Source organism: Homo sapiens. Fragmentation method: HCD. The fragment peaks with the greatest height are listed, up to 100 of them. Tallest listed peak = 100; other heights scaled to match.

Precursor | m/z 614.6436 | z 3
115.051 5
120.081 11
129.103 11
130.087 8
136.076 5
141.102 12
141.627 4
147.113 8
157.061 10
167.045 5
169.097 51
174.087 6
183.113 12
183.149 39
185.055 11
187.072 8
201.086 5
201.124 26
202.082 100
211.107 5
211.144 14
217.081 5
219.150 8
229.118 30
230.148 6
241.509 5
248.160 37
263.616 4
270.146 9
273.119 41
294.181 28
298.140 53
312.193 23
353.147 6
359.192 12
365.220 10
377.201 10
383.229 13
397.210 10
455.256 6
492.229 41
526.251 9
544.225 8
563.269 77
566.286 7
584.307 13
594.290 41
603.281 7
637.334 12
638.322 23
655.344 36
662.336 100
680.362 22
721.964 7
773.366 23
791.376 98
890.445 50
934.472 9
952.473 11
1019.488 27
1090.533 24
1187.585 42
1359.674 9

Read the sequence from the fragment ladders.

Taking the precursor at m/z 614.6436 with its charge of 3+, we get a neutral mass of 1840.909 Da.

y-ion ladder, read starting at the C-terminus, from H2O plus a proton (19.018):
y1 147.113: +128.095 = K
y2 248.160: +101.047 = T
y3 377.201: +129.041 = E
y4 492.229: +115.028 = D
y5 563.269: +71.040 = A
y6 662.336: +99.067 = V
y7 791.376: +129.040 = E
y8 890.445: +99.069 = V
y9 1019.488: +129.043 = E
y10 1090.533: +71.045 = A
y11 1187.585: +97.052 = P
y13 1359.674: +172.089 = a gap, perhaps A + T
The whole peptide (MH+) lies 482.24 above the last y ion, matching a gap (residues unknown)

b-ion series, N-terminus onward, starting at 1.007 (a proton):
b2 202.082: +201.075 = a gap, perhaps N + S
b3 273.119: +71.037 = A
b(n) 584.307: +311.188 = a gap (residues unknown)
b(n) 655.344: +71.037 = A
b(n) 952.473: +297.129 = a gap (residues unknown)

From b 273.119, y 1359.674 and the neutral mass: 210.13 = a gap, perhaps L/I + P
From b 584.307, y 1359.674 and the neutral mass: 101.06 = T

Sequence with mass gaps: {201.075}A{210.13}TAPAEVEVADETK.

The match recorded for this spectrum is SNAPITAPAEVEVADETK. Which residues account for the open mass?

201.075 Da is SN, whose residues add up to 201.075.
210.13 Da is PI, whose residues add up to 210.137.
Calculated mass 1840.905 Da; observed 1840.909 Da.

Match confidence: 99%
Explained peaks: 129.10 is y1-18, 130.09 is y1-17, 141.10 is internal AP-28, 147.11 is y1, 169.10 is internal AP, 174.09 is a2, 183.15 is internal PI-28, 185.06 is b2-17, 187.07 is internal AD, 201.09 is internal AE, 201.12 is internal EV-28, 202.08 is b2, 211.11 is internal EV-18, 211.14 is internal PI, 229.12 is internal EV, 230.15 is y2-18, 248.16 is y2, 270.15 is internal TAP, 273.12 is b3, 294.18 is internal PIT-18, 298.14 is internal PAE, 312.19 is internal PIT, 353.15 is b4-17, 359.19 is y3-18, 377.20 is y3, 383.23 is internal APIT, 397.21 is internal PAEV, 492.23 is y4, 526.25 is internal PAEVE, 563.27 is y5, 566.29 is b6-18, 584.31 is b6, 594.29 is y11^2, 637.33 is b7-18, 638.32 is b7-17, 655.34 is b7, 662.34 is y6, 773.37 is y7-18, 791.38 is y7, 890.45 is y8, 934.47 is b10-18, 952.47 is b10, 1019.49 is y9, 1090.53 is y10, 1187.59 is y11, 1359.67 is y13